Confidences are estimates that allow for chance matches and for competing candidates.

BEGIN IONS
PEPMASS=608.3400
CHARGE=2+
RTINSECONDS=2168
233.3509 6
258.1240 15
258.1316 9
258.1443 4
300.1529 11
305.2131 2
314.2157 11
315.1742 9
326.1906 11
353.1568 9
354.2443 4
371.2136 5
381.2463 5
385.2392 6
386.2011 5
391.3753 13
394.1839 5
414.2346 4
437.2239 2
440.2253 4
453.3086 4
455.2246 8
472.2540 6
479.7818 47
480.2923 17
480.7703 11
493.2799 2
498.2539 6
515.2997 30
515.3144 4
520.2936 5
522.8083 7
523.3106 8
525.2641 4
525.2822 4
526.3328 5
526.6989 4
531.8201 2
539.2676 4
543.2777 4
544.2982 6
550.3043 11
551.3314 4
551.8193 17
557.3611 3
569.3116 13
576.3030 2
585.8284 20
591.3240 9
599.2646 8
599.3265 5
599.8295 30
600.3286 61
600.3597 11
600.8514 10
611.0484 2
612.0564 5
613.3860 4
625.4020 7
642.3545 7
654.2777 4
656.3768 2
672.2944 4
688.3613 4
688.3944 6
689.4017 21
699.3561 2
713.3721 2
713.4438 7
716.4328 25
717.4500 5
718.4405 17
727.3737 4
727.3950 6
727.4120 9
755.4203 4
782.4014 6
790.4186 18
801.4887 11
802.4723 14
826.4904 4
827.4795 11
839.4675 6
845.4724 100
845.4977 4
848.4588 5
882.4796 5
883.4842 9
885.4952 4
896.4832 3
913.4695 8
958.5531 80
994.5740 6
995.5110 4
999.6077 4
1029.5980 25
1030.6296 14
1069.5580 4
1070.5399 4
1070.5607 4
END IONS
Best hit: WALEGDKLVGK
Match probability: 99%
Molecular formula: C56H90N14O16; Monoisotopic mass: 1214.6659 Da; Explained intensity: 40%; Source protein: Fatty acid-binding protein, intestinal (FABP2, Q56JX9); Location: 83-93; Neutral mass: 1214.665 Da; Cleavage: one end was not made by the enzyme; Order not shown by the fragments: G5-D6, K7-L8, V9-G10
Peak assignments:
  258.1240 b2
  300.1529 LEG internal
  371.2136 b3
  414.2346 y8-H2O 2+
  479.7818 y9 2+
  498.2539 b9-NH3 2+
  515.2997 y10 2+
  539.2676 b5-H2O
  599.3265 prec-H2O 2+
  599.8295 prec-NH3 2+
  654.2777 b6-H2O
  672.2944 b6
  716.4328 y7
  845.4724 y8
  913.4695 b8
  958.5531 y9
  995.5110 b9-NH3
  1029.5980 y10
  1069.5580 b10
  1070.5607 b10 iso1

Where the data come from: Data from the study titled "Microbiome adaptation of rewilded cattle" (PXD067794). Taxon: Bos taurus. Sample details: material: feces; setting: rewilded free-ranging herd, forest and coastal foraging; extract: microbial cell protein, in-gel tryptic digest. The peptides result from digestion with trypsin. Analysis was carried out on timsTOF Pro.